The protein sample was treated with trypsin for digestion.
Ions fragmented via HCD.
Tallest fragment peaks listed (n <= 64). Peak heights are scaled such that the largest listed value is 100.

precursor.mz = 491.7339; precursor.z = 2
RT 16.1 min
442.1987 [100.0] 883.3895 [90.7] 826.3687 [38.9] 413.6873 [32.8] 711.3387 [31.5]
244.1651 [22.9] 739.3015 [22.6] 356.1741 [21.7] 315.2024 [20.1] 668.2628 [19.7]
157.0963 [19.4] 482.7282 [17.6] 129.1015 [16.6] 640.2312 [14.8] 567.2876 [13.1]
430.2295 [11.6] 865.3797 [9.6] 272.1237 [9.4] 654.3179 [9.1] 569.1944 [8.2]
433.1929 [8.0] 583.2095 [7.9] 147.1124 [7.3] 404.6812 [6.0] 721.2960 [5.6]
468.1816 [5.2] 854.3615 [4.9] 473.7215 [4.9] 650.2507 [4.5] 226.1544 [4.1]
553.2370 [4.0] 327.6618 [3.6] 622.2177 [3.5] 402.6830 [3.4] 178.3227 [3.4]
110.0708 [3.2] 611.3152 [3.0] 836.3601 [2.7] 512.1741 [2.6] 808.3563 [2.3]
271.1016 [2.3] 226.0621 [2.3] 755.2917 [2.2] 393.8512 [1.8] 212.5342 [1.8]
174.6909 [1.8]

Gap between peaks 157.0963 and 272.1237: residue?
Peak-to-peak difference 115.0274; matches aspartate (D), residue mass 115.0269.

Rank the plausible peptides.
VGDGSHDAPK
Probability: 0.99

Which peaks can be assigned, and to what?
{"110.0708": "immonium H", "129.1015": "a2", "147.1124": "y1", "157.0963": "b2", "226.1544": "y2-18", "244.1651": "y2", "272.1237": "b3", "315.2024": "y3", "327.6618": "y6^2+", "356.1741": "y7^2+", "404.6812": "y8-18^2+", "413.6873": "y8^2+", "430.2295": "y4", "433.1929": "y9-18^2+", "442.1987": "y9^2+", "482.7282": "precursor-18^2+", "553.2370": "b6", "567.2876": "y5", "650.2507": "b7-18", "654.3179": "y6", "668.2628": "b7", "711.3387": "y7", "721.2960": "b8-18", "739.3015": "b8", "808.3563": "y8-18", "826.3687": "y8", "836.3601": "b9", "865.3797": "y9-18", "883.3895": "y9"}

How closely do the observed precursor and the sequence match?
Calculated m/z 491.7331 implies an error of +1.7 ppm.

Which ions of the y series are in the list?
y1, y2, y3, y4, y5, y6, y7, y8 and y9.